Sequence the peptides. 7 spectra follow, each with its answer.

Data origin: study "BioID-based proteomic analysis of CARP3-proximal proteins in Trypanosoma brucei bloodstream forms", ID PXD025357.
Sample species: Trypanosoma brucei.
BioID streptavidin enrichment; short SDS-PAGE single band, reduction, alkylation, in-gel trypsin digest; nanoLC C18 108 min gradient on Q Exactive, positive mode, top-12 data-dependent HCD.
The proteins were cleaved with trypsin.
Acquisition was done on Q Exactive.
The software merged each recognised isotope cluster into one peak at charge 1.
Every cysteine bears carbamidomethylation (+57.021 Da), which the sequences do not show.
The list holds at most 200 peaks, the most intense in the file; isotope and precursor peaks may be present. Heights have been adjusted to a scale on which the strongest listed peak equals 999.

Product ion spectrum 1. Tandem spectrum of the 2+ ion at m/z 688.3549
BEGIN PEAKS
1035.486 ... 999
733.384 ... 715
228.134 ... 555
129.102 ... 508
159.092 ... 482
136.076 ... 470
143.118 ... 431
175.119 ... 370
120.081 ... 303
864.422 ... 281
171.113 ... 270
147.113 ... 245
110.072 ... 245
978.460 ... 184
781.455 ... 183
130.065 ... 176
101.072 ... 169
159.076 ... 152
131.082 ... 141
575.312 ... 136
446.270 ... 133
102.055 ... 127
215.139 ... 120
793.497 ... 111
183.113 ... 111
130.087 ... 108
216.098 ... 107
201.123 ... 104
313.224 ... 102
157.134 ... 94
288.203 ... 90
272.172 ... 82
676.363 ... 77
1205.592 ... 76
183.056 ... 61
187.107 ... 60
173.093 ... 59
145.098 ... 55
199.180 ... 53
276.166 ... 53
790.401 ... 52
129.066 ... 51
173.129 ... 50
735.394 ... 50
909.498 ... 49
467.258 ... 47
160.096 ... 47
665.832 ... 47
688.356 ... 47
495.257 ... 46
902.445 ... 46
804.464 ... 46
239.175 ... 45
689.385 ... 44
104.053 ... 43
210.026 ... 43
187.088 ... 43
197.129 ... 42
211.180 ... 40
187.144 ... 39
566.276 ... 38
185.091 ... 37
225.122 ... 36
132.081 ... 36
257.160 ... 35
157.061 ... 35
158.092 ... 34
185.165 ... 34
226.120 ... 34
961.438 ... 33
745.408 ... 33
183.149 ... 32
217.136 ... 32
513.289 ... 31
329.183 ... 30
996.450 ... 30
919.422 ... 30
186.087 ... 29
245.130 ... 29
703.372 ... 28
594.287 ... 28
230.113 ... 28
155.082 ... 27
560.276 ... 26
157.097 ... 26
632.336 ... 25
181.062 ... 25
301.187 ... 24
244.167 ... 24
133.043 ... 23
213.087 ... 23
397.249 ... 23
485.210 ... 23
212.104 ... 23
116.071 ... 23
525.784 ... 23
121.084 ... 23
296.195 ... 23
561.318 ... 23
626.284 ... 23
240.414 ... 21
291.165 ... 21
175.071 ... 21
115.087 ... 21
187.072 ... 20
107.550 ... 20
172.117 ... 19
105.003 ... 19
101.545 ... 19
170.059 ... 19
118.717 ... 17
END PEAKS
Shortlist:
- GLGLGNMGTEGITR (99%)
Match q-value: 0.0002 | From protein: Myosin heavy chain kinase A, putative (Tb08.10K10.110, Q57YU7) | Location: 240-253 | Taxon: Trypanosoma brucei | Stretches of unproven order: G1-L2, G11-I12
Peak identities:
  175.119 y1
  276.166 y2
  446.270 y4
  575.312 y5
  676.363 y6
  733.384 y7
  864.422 y8
  978.460 y9
  1035.486 y10
  1205.592 y12
  171.113 b2
  228.134 b3
  158.092 y1-NH3
  961.438 y9-NH3
  566.276 y11-NH3++
  594.287 y12-H2O++
  495.257 b6-NH3
  143.118 a2
  688.356 prec++
  131.082 internal GT-CO
  159.076 internal GT
  187.072 internal EG
  187.144 internal IT-CO
  197.129 internal IT-H2O
  215.139 internal IT
  102.055 imm(E)
  104.053 imm(M)
  172.117 b2 M+1

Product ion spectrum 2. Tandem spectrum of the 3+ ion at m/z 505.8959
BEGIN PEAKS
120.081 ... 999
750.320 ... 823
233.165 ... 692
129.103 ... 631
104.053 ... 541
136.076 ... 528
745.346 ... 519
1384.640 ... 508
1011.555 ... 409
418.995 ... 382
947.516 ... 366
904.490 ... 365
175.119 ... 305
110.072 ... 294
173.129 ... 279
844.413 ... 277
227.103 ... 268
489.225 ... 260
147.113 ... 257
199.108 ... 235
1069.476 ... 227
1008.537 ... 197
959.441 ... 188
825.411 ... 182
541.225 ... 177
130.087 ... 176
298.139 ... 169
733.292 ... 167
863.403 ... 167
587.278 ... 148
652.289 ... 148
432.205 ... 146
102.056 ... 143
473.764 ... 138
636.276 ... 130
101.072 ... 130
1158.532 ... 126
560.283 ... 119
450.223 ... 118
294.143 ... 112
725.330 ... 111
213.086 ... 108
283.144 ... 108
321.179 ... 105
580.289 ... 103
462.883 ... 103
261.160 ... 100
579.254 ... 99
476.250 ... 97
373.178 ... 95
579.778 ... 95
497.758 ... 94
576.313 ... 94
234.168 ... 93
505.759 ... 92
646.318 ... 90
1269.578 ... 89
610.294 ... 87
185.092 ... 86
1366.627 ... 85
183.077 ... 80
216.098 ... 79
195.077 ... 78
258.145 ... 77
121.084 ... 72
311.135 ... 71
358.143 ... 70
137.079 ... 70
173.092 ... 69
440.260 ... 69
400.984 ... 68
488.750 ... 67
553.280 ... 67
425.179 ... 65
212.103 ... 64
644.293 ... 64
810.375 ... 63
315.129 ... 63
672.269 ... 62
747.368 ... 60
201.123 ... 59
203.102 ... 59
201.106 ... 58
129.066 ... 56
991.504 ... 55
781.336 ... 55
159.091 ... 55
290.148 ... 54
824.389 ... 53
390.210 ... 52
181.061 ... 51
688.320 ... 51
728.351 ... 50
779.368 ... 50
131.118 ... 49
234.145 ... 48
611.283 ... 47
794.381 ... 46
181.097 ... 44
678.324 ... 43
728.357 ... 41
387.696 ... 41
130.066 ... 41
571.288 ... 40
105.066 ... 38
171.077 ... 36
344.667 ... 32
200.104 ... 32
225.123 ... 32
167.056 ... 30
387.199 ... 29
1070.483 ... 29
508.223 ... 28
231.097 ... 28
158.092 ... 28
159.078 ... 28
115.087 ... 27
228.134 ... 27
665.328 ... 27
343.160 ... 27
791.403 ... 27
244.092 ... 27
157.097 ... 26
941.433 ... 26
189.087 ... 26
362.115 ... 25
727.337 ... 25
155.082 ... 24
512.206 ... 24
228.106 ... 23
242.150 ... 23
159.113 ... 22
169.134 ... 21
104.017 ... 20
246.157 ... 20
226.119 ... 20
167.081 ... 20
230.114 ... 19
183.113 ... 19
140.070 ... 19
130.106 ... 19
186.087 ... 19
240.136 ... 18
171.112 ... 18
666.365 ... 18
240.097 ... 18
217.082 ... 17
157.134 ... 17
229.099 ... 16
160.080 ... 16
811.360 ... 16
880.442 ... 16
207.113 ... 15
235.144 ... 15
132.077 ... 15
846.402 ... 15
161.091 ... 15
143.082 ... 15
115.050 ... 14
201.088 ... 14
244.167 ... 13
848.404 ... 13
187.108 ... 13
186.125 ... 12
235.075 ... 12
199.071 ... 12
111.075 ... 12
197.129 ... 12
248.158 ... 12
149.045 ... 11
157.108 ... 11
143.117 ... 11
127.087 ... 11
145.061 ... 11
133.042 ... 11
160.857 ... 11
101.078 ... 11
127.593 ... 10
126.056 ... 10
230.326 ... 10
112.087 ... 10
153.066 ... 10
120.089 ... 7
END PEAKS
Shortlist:
- MPEAQDVGTHESSK (99%)
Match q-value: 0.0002 | From protein: Autophagy-related protein 27 (Tb06.4F7.440, Q585Z2) | Location: 210-223 | Taxon: Trypanosoma brucei | Stretches of unproven order: A4-Q5
Peak identities:
  147.113 y1
  234.145 y2
  321.179 y3
  161.091 y3++
  450.223 y4
  587.278 y5
  294.143 y5++
  688.320 y6
  344.667 y6++
  745.346 y7
  373.178 y7++
  844.413 y8
  959.441 y9
  1158.532 y11
  579.778 y11++
  644.293 y12++
  1384.640 y13
  229.099 b2
  358.143 b3
  672.269 b6
  129.103 y1-H2O
  130.087 y1-NH3
  432.205 y4-H2O
  727.337 y7-H2O
  941.433 y9-H2O
  1069.476 y10-H2O
  1269.578 y12-H2O
  1366.627 y13-H2O
  201.106 a2
  240.136 internal VGT-H2O
  258.145 internal VGT
  298.139 internal PEA
  315.129 internal AQD
  343.160 internal QDV
  425.179 internal GTHE
  541.225 internal PEAQD
  101.072 imm(Q)
  102.056 imm(E)
  104.053 imm(M)
  110.072 imm(H)
  111.075 imm(H) M+1
  130.106 y1-H2O M+1
  1070.483 y10-H2O M+1

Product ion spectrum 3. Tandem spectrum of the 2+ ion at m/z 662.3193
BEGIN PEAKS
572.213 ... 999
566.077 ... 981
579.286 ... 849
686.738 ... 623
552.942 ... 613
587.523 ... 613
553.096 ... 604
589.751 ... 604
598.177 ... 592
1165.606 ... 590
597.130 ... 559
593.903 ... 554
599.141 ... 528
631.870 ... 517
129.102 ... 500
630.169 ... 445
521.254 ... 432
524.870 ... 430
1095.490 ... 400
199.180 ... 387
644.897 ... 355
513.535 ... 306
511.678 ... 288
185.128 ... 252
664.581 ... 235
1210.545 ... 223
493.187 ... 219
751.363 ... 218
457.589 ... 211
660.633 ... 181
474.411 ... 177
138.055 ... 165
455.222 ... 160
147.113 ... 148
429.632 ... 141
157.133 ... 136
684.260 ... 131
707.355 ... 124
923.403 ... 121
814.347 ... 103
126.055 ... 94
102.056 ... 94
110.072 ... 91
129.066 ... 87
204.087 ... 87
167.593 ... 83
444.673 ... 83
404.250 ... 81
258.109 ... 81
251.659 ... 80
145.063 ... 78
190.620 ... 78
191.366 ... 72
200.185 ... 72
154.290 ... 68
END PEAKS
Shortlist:
- LAEQMAEM[+15.9949]KEK (85%)
- LAEQM[+15.9949]AEMKEK (5%)
Same sequence; the site is what is uncertain.
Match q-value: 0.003 | From protein: Microtubule-associated protein (Tb11.01.3805, Q382Y3) | Location: 83-93 | Taxon: Trypanosoma brucei | Stretches of unproven order: E3-M5, A6-M8, K9-E10
Peak identities (best match):
  147.113 y1
  404.250 y3
  751.363 y6
  1210.545 y10
  185.128 b2
  129.102 y1-H2O
  157.133 a2
  102.056 imm(E)

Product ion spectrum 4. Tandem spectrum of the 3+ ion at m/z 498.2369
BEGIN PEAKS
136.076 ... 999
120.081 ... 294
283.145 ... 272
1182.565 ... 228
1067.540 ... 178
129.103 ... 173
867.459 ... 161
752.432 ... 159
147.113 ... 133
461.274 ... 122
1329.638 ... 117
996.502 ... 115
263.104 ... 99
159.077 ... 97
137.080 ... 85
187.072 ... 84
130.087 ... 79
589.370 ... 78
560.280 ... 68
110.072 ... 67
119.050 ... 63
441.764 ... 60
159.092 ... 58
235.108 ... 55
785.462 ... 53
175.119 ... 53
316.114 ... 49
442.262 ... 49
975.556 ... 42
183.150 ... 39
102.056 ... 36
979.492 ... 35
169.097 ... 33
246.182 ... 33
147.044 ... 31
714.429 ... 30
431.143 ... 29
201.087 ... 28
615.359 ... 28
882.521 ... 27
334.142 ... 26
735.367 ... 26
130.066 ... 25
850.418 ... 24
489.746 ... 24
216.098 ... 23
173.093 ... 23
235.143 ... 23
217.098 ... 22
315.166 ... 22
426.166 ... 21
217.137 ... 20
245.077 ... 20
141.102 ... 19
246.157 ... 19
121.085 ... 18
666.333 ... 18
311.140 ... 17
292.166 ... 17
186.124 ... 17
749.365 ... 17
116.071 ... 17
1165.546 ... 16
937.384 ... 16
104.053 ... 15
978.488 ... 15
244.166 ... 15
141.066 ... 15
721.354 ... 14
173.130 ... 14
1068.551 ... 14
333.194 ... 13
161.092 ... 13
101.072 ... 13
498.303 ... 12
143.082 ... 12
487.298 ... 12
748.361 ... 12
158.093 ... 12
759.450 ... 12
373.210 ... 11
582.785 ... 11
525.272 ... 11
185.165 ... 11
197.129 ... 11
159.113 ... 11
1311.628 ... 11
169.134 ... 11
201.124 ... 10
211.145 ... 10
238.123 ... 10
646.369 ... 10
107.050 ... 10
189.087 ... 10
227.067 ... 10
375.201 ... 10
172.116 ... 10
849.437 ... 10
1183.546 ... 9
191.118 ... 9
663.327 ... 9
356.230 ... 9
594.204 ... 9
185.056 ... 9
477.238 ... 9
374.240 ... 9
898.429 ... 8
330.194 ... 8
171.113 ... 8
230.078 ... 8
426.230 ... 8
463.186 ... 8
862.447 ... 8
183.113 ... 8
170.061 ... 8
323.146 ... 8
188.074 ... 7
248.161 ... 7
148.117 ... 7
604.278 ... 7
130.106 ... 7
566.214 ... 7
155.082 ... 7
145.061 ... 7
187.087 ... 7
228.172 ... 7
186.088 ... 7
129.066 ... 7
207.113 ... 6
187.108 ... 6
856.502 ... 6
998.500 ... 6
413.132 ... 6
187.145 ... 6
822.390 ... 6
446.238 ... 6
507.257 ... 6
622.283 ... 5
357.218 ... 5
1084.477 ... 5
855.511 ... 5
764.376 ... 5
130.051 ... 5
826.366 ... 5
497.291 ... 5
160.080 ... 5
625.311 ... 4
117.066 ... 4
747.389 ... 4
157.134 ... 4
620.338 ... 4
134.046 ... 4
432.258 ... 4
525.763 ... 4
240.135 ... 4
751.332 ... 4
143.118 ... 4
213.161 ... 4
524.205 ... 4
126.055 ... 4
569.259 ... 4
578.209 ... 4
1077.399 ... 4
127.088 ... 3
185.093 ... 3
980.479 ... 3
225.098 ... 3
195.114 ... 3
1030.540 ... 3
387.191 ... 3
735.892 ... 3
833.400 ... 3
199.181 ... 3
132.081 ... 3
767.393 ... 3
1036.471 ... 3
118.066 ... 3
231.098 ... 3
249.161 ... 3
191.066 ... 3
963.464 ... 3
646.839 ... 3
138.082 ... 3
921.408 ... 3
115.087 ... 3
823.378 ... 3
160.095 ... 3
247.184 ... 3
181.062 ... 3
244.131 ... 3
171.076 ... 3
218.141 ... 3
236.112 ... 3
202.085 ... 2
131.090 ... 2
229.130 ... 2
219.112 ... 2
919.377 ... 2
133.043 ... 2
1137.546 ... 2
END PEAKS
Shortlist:
- YFDAEDYKSQVK (99%)
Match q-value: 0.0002 | From protein: Soluble N-ethylmaleimide sensitive factor (NSF) attachment protein, putative (TB927.1.3110, Q4GYR2) | Location: 134-145 | Taxon: Trypanosoma brucei | Stretches of unproven order: none
Peak identities:
  147.113 y1
  246.182 y2
  374.240 y3
  461.274 y4
  589.370 y5
  752.432 y6
  867.459 y7
  996.502 y8
  1067.540 y9
  1182.565 y10
  1329.638 y11
  311.140 b2
  426.166 b3
  129.103 y1-H2O
  130.087 y1-NH3
  228.172 y2-H2O
  356.230 y3-H2O
  357.218 y3-NH3
  978.488 y8-H2O
  489.746 y8-H2O++
  525.272 y9-H2O++
  525.763 y9-NH3++
  1165.546 y10-NH3
  582.785 y10-H2O++
  1311.628 y11-H2O
  283.145 a2
  159.077 internal DA-CO
  173.093 internal AE-CO
  187.072 internal DA
  201.087 internal AE
  216.098 internal SQ
  227.067 internal ED-H2O
  235.108 internal FD-CO
  245.077 internal ED
  263.104 internal FD
  292.166 internal YK
  315.166 internal SQV
  316.114 internal DAE
  334.142 internal FDA
  431.143 internal DAED
  463.186 internal FDAE
  507.257 internal YKSQ
  101.072 imm(Q)
  102.056 imm(E)
  120.081 imm(F)
  136.076 imm(Y)
  121.085 imm(F) M+1
  131.090 y1-NH3 M+1
  137.080 imm(Y) M+1
  138.082 imm(Y) M+2
  148.117 y1 M+1
  160.080 internal DA-CO M+1
  236.112 internal FD-CO M+1
  247.184 y2 M+1
  1068.551 y9 M+1

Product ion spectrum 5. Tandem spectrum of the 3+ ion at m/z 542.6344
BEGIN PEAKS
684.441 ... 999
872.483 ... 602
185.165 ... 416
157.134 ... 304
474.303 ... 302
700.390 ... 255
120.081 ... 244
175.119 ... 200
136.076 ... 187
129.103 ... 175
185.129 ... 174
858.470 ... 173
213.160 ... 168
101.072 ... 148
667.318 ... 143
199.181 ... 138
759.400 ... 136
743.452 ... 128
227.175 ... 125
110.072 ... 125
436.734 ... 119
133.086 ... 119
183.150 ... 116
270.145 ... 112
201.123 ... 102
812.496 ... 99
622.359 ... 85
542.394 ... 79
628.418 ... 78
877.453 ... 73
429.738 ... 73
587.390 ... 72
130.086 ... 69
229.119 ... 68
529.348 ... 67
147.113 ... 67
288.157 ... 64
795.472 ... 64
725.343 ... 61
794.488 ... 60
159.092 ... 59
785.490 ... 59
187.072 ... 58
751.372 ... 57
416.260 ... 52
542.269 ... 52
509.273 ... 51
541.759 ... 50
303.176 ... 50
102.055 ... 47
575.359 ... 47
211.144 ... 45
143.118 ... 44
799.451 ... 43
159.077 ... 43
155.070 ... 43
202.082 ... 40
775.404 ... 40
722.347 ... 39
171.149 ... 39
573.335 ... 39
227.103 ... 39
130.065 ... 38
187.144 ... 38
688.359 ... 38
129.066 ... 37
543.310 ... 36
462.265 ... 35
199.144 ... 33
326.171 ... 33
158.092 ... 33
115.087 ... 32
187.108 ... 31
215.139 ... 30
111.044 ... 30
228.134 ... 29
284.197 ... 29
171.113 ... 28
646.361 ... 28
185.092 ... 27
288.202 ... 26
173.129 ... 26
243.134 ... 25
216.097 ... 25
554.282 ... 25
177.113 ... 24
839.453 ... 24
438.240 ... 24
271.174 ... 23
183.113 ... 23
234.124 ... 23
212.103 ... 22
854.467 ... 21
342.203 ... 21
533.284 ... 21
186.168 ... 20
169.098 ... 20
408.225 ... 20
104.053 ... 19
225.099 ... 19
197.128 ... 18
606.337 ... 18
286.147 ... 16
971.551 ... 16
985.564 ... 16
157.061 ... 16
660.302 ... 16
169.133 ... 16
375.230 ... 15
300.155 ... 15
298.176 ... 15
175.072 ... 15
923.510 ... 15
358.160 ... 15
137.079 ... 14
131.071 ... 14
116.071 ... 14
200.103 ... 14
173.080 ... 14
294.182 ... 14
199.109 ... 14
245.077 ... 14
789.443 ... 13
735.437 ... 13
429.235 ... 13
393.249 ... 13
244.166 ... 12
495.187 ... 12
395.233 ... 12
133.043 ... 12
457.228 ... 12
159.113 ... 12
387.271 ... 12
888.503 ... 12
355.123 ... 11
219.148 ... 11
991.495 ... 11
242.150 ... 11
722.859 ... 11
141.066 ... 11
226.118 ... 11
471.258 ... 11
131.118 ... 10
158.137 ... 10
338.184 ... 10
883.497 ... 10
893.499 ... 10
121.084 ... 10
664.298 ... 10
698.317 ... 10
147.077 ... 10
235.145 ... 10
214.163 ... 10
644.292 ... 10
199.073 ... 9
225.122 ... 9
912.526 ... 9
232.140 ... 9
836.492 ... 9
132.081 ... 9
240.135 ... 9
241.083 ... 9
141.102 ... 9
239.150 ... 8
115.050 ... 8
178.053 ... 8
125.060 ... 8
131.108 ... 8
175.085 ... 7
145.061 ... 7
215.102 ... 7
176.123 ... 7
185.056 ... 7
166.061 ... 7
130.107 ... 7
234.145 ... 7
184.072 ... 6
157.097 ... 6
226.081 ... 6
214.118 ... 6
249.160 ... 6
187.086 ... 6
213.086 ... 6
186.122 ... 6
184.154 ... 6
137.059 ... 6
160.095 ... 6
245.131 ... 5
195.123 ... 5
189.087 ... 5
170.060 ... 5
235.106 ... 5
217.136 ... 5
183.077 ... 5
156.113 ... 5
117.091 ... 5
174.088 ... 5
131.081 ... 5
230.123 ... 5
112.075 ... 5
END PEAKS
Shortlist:
- ALVEENSAQPISVIR (99%)
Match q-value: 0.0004 | Stretches of unproven order: A1-L2, E4-A8
Peak identities:
  175.119 y1
  288.202 y2
  387.271 y3
  474.303 y4
  587.390 y5
  684.441 y6
  812.496 y7
  185.129 b2
  284.197 b3
  158.092 y1-NH3
  271.174 y2-NH3
  794.488 y7-H2O
  795.472 y7-NH3
  395.233 b4-H2O
  725.343 b7-H2O
  157.134 a2
  298.176 internal PIS
  342.203 internal LVE
  358.160 internal VEE
  101.072 imm(Q)
  102.055 imm(E)
  158.137 a2 M+1
  176.123 y1 M+1

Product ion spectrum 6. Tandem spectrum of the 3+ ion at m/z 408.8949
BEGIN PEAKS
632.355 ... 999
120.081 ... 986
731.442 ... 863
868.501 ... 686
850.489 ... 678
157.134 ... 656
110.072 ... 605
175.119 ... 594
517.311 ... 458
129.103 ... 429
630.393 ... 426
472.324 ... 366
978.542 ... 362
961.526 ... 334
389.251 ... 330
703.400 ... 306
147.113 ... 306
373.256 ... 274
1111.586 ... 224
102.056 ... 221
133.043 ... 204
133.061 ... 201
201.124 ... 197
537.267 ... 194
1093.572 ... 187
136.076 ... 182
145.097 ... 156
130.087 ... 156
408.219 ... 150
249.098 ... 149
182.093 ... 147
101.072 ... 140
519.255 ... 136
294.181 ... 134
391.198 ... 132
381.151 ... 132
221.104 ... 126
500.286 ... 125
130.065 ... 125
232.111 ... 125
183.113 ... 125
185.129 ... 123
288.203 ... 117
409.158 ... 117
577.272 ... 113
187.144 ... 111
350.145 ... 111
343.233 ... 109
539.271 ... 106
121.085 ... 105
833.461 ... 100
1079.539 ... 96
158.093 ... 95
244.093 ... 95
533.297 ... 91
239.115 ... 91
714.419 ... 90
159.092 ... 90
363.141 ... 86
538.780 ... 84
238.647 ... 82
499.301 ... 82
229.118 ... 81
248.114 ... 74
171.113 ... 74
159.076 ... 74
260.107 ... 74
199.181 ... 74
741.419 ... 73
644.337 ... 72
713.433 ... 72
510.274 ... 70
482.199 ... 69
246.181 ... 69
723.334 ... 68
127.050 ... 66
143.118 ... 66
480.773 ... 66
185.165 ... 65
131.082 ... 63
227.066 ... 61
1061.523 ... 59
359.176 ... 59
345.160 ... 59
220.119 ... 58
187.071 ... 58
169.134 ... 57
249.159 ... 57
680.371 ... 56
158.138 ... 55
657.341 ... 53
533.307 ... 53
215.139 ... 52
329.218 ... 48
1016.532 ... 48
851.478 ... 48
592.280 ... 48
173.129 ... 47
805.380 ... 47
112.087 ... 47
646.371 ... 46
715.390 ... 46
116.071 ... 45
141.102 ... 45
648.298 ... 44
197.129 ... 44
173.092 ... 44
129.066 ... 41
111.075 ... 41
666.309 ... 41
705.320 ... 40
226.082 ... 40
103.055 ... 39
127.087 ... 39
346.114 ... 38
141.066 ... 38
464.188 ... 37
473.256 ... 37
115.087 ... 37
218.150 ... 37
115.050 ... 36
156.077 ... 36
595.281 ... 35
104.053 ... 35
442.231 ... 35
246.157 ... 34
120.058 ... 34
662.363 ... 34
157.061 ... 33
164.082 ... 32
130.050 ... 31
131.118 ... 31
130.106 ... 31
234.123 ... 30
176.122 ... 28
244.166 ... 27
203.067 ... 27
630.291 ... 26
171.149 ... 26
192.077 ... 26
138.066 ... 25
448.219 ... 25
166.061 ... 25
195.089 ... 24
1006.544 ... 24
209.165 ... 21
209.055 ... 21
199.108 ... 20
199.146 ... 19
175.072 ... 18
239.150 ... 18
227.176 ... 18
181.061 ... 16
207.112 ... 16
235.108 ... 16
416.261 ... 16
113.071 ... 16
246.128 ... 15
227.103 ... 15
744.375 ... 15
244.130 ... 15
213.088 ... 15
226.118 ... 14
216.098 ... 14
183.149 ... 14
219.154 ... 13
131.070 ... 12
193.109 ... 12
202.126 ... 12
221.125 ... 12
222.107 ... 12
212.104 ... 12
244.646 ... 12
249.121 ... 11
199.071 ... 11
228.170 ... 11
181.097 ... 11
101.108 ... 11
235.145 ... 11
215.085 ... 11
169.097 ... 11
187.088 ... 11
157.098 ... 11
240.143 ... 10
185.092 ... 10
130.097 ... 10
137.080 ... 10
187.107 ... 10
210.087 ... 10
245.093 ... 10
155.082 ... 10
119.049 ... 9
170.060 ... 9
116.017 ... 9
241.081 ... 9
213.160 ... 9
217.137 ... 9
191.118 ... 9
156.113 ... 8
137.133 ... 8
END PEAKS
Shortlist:
- LDQHTLQTLR (99%)
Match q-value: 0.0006 | From protein: Guanine nucleotide-binding beta subunit-like protein (Tb11.02.2510, Q385S8) | Location: 195-204 | Taxon: Trypanosoma brucei | Stretches of unproven order: none
Peak identities:
  175.119 y1
  288.203 y2
  389.251 y3
  517.311 y4
  630.393 y5
  731.442 y6
  868.501 y7
  1111.586 y9
  229.118 b2
  595.281 b5
  158.093 y1-NH3
  499.301 y4-H2O
  500.286 y4-NH3
  713.433 y6-H2O
  714.419 y6-NH3
  850.489 y7-H2O
  851.478 y7-NH3
  978.542 y8-H2O
  1093.572 y9-H2O
  577.272 b5-H2O
  201.124 a2
  381.151 internal DQH
  482.199 internal DQHT
  101.072 imm(Q)
  110.072 imm(H)
  112.087 imm(R-NH3)
  111.075 imm(H) M+1
  176.122 y1 M+1
  202.126 a2 M+1

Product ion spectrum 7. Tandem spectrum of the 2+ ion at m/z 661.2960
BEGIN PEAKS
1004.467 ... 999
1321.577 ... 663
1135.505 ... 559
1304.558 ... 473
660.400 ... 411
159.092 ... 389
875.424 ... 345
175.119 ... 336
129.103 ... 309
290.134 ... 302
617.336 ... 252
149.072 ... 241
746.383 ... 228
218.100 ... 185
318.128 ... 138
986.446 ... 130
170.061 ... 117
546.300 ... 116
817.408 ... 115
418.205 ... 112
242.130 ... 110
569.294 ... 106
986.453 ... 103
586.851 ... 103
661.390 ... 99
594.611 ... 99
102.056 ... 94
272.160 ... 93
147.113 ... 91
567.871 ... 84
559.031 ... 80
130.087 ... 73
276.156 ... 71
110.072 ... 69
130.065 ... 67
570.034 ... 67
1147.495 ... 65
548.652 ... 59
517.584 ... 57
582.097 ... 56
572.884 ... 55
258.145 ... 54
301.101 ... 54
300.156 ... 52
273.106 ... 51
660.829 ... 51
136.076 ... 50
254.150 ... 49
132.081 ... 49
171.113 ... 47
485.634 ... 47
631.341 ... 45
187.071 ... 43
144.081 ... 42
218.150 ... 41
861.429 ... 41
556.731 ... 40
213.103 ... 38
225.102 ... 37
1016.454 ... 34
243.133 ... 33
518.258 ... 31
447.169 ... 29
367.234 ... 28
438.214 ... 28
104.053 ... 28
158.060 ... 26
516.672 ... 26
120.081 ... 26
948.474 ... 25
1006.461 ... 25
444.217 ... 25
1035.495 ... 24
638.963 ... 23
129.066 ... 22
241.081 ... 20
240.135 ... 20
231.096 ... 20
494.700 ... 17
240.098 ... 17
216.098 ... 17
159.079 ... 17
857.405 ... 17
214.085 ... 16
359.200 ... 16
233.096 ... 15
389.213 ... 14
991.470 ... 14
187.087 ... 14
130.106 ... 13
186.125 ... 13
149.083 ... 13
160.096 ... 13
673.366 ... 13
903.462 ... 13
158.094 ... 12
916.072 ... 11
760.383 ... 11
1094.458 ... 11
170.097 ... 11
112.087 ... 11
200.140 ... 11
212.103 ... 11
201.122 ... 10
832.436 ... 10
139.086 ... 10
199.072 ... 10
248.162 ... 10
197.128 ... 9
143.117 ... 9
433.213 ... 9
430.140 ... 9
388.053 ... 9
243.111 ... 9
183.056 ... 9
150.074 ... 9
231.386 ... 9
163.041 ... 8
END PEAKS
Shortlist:
- WMEEEAKQDR (99%)
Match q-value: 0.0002 | From protein: Heat shock protein, mitochondrial, putative (Tb11.02.0250, Q386P5) | Location: 463-472 | Taxon: Trypanosoma brucei | Stretches of unproven order: Q8-D9
Peak identities:
  175.119 y1
  418.205 y3
  546.300 y4
  617.336 y5
  746.383 y6
  875.424 y7
  438.214 y7++
  1004.467 y8
  1135.505 y9
  318.128 b2
  447.169 b3
  158.094 y1-NH3
  857.405 y7-H2O
  986.453 y8-H2O
  290.134 a2
  200.140 internal AK
  102.056 imm(E)
  104.053 imm(M)
  112.087 imm(R-NH3)
  159.092 imm(W)
  160.096 imm(W) M+1